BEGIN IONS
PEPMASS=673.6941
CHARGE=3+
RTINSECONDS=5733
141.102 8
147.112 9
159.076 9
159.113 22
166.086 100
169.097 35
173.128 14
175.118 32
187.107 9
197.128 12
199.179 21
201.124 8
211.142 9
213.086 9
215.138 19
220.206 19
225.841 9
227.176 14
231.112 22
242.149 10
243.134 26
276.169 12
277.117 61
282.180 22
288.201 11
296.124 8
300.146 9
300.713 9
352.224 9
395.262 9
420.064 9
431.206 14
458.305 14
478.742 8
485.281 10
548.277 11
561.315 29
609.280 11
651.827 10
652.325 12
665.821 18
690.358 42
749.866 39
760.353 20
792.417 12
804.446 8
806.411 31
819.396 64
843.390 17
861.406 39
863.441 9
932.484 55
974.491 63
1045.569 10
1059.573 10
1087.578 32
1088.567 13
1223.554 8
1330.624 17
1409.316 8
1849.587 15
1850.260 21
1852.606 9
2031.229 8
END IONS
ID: DRYLPDTLLLEECGLLR 90%
Formula: C89H147N23O28S
Theoretical neutral mass: 2018.0507 Da
Precursor mass error: +4.9 ppm
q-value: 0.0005
Protein: Catechol O-methyltransferase (COMT, P21964)
Location: 195-211
Organism: Homo sapiens
Measured neutral mass: 2018.060 Da
Peak labels:
175.118,y1
288.201,y2
431.206,b7(2+)
458.305,y4
478.742,b8-H2O(2+)
548.277,b4
561.315,y5
690.358,y6
760.353,b6
819.396,y7
843.390,b7-H2O
861.406,b7
932.484,y8
974.491,b8
1045.569,y9
1059.573,a9
1087.578,b9

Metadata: Sample: Homo sapiens. Recorded for this sample: strain: HEK293; material: cell lysate; extract: GFP-Trap affinity pull-down. Protease: trypsin. Acquisition: HCD on Q Exactive HF-X.